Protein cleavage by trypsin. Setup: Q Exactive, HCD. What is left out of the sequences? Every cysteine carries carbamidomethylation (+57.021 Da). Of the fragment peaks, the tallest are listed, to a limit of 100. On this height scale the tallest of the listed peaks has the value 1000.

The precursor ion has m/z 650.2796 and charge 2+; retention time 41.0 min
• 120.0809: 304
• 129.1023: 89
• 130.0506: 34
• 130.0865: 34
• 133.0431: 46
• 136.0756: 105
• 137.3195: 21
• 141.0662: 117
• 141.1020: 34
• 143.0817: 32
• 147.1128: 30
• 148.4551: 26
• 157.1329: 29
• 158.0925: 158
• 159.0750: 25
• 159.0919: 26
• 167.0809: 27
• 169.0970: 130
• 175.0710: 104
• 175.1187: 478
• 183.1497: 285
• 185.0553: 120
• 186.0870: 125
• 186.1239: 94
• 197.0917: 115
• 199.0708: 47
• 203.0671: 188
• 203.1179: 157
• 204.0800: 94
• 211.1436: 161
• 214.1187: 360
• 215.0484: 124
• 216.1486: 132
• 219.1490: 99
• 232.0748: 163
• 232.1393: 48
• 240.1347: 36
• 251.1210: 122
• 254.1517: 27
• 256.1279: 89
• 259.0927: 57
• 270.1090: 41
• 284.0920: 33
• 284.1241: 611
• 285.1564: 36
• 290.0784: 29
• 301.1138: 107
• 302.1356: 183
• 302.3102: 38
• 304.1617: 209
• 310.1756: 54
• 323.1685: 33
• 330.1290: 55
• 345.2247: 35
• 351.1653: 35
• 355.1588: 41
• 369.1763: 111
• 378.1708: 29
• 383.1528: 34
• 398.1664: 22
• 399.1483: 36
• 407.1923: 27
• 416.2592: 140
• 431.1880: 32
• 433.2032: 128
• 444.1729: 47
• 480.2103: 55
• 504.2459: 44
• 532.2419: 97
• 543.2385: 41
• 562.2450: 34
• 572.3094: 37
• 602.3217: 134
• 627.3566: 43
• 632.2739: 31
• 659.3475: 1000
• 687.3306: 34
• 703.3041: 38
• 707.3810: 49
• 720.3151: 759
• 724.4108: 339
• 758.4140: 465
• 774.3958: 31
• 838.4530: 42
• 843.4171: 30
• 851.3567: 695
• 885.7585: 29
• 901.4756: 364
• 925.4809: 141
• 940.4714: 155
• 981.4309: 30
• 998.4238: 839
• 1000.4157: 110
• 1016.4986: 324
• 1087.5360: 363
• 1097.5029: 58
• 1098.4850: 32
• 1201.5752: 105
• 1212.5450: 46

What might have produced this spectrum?
DSVFMASEEER
Conf.: 99%
Next best: none

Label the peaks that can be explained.
120.0809 is imm(F), 158.0925 is y1-NH3, 175.0710 is a2, 175.1187 is y1, 185.0553 is b2-H2O, 203.0671 is b2, 284.1241 is b3-H2O, 302.1356 is b3, 304.1617 is y2, 431.1880 is b4-H2O, 433.2032 is y3, 562.2450 is y4, 720.3151 is y6, 851.3567 is y7, 998.4238 is y8, 1097.5029 is y9